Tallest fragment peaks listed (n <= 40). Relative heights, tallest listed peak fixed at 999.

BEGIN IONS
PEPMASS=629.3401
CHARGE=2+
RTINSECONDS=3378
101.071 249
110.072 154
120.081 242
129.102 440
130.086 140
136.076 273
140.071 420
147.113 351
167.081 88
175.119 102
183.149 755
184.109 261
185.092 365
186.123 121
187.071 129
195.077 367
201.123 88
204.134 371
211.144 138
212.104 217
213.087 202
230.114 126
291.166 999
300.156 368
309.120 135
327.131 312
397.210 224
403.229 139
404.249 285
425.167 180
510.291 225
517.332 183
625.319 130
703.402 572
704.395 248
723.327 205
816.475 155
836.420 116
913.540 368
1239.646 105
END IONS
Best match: QTDPIGELISGK
Confidence: secure, 99%
Elemental formula: C54H92N14O20
Precursor error: +3.5 ppm
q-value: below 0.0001
From protein: Gamma-glutamyl phosphate reductase (proA, A0A0B7GY54)
Location: 85-96
Observed mass: 1256.666 Da
Order not shown by the fragments: Q1-T2, G6-E7
Labelled peaks:
- 101.071: a1
- 129.102: y1-H2O
- 130.086: y1-NH3
- 147.113: y1
- 183.149: int PI-CO
- 186.123: y2-H2O
- 187.071: int GE
- 201.123: int IS
- 204.134: y2
- 211.144: int PI
- 212.104: b2-H2O
- 213.087: b2-NH3
- 230.114: b2
- 291.166: y3
- 300.156: int IGE
- 327.131: b3-H2O
- 397.210: int PIGE
- 404.249: y4
- 425.167: b4-NH3
- 510.291: int PIGEL
- 517.332: y5
- 703.402: y7
- 723.327: b7-H2O
- 816.475: y8
- 836.420: b8-H2O
- 913.540: y9

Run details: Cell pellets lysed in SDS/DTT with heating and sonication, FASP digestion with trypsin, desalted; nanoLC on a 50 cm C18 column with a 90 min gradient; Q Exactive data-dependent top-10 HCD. Sample conditions: material: cell pellet. The sample was digested using trypsin. The mass spectrometer used for acquisition was Q Exactive.